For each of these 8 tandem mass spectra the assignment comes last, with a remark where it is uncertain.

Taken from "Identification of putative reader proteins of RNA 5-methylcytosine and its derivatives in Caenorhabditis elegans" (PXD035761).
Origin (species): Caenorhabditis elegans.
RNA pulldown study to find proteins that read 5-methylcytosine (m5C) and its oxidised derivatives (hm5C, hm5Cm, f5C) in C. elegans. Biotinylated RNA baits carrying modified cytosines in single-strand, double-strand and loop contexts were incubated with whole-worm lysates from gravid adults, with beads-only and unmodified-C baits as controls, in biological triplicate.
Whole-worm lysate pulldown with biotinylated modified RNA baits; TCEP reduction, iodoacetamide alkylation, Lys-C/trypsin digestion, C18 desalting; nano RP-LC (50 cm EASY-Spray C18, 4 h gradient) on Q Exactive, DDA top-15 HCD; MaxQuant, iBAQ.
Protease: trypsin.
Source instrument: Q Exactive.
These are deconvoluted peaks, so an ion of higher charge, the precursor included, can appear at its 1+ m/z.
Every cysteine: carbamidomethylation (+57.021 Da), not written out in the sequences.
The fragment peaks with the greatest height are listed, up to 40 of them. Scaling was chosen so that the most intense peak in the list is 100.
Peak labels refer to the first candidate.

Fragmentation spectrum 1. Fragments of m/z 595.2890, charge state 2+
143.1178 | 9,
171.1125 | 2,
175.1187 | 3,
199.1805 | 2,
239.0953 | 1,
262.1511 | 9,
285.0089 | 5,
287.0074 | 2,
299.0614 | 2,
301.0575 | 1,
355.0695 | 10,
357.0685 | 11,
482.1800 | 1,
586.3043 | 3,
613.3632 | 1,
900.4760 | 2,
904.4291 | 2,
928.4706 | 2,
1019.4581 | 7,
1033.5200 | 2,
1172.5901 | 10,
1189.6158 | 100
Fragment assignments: a2 143.1178, b2 171.1125, y7 904.4291, y8 1019.4581
Possible peptides:
1. GLDDEDIERK 60%

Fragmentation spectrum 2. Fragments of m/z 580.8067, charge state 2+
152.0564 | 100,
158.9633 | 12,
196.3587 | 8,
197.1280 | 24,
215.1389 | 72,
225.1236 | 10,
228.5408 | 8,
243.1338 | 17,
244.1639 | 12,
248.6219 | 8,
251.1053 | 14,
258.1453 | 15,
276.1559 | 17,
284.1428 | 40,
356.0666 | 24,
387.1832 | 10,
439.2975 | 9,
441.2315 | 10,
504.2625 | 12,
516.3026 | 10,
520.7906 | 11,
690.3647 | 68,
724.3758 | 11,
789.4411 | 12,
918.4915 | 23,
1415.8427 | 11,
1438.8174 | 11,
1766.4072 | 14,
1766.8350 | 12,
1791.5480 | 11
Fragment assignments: a2 215.1389, b2-18 225.1236, b2 243.1338, y2-18 258.1453, y2 276.1559, y4 504.2625, y6 690.3647, y7 789.4411, y8 918.4915
Possible peptides:
1. EIEVSVLDEK 99%
Monoisotopic mass: 1159.5972 Da
Mass error: +1.4 ppm
Bond coverage: 5 of 9
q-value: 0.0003
Residues the ladder does not order: E1-I2, S5-V6, L7-D8, E9-K10

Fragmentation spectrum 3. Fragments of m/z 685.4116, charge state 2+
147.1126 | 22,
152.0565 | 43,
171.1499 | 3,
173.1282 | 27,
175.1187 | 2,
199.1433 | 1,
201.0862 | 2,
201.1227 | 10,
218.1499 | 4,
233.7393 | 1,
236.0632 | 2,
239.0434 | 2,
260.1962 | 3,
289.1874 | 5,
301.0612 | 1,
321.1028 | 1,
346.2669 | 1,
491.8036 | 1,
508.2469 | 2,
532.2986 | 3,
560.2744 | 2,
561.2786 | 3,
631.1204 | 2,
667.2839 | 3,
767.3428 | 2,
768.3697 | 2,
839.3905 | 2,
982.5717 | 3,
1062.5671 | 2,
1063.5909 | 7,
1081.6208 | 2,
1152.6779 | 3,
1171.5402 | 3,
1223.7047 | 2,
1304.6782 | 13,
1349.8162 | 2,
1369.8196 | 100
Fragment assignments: y1 147.1126, a2 201.1227, y2 218.1499, y3 289.1874, b10 982.5717, b11 1081.6208, b12 1152.6779, b13 1223.7047, precursor 1369.8196
Possible peptides:
1. EVATAIRGAIVAAK 90%
Monoisotopic mass: 1368.8089 Da
Mass error: -0.2 ppm
Bond coverage: 4 of 13
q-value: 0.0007
Residues the ladder does not order: E1-I10

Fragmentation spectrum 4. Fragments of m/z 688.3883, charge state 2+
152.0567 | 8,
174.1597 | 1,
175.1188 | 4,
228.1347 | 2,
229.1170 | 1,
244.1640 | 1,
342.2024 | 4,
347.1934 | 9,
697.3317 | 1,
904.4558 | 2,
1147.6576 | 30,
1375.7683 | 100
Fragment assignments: y1 175.1188, b2 229.1170, b3 342.2024, y5^2+ 347.1934, y7-17 904.4558, y9 1147.6576, precursor 1375.7683
Possible peptides:
1. IDLLLDRNTFR 90%
Monoisotopic mass: 1374.7619 Da
Mass error: +0.1 ppm
Bond coverage: 4 of 10
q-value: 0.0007
Residues the ladder does not order: I1-D2, L4-D6, R7-F10

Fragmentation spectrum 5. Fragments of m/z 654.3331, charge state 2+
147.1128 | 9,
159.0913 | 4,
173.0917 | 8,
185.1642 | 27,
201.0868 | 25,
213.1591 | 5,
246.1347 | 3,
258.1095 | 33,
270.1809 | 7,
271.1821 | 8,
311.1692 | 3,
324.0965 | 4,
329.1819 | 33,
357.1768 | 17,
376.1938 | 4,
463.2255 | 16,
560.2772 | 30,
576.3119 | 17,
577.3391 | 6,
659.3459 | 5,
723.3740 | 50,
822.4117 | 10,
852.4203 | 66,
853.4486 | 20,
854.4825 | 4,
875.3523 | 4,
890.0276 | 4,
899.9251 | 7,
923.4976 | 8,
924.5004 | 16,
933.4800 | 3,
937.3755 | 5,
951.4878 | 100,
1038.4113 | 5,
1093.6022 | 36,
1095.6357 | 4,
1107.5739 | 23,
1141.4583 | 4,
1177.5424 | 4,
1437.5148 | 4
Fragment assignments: a2 173.0917, b2 201.0868, b3 258.1095, a4 329.1819, b4 357.1768, y4 376.1938, y5 463.2255, y6 576.3119, y7 723.3740, y8 852.4203, y9-18 933.4800, y9 951.4878, y11 1107.5739
Possible peptides:
1. AEGVVEFLSGGSR 99%
Monoisotopic mass: 1306.6517 Da
Mass error: -0.1 ppm
Bond coverage: 8 of 12
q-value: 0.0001
Residues the ladder does not order: A1-E2, G10-R13

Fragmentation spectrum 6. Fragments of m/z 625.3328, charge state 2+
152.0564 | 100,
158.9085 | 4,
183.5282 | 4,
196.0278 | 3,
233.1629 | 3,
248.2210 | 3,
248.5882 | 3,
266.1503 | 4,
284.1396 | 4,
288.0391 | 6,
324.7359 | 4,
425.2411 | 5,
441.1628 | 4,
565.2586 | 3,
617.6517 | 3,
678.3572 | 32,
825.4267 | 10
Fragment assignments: b4 425.2411, y6 678.3572, y7 825.4267
Possible peptides:
1. [-17.0265]-QTVLFSATFPR 60%

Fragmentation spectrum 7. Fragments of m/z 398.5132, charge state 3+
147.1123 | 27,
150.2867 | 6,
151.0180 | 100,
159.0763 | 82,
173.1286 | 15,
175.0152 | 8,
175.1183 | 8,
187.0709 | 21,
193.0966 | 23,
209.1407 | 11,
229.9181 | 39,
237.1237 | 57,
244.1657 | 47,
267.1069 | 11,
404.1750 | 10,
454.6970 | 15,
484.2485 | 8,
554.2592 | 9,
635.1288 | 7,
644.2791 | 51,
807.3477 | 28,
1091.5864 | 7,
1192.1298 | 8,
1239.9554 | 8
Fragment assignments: y1 147.1123, a2 159.0763, b2 187.0709, y6^2+ 404.1750, y7^2+ 454.6970, y4 484.2485, y5 644.2791, y6 807.3477
Possible peptides:
1. DAVTYCEHAK 99%
Monoisotopic mass: 1192.5183 Da
Mass error: -0.4 ppm
Bond coverage: 6 of 9
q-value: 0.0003
Residues the ladder does not order: D1-A2, E7-A9

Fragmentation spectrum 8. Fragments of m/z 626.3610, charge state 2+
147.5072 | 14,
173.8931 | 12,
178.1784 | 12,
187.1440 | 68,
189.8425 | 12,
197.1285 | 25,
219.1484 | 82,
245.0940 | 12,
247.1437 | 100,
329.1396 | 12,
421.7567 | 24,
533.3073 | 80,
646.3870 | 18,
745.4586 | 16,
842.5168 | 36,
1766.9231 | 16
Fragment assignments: PV internal 197.1285, a2 219.1484, b2 247.1437, y8^2+ 421.7567, y5 533.3073, y6 646.3870, y7 745.4586, y8 842.5168
Possible peptides:
1. FVYPVLPAFAK 90%
Monoisotopic mass: 1250.7063 Da
Mass error: +0.9 ppm
Bond coverage: 5 of 10
Residues the ladder does not order: F1-V2, P7-K11